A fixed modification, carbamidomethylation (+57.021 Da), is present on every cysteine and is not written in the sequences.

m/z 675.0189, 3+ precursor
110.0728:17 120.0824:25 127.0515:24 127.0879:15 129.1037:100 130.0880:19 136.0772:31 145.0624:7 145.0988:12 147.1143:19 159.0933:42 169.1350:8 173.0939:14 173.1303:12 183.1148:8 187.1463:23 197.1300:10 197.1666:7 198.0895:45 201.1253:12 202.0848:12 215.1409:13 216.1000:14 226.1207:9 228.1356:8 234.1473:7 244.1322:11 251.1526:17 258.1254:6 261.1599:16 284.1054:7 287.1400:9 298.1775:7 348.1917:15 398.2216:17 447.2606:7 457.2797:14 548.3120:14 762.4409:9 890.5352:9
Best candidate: unidentified
Observed mass: 2022.035 Da

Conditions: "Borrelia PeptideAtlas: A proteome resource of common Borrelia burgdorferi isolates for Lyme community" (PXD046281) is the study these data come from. Sample: Borreliella burgdorferi. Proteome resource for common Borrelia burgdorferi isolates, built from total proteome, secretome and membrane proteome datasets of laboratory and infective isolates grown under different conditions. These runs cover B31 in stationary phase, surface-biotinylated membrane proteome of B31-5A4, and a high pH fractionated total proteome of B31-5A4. Sample details: strain: B31; time: stationary phase; method: Q Exactive.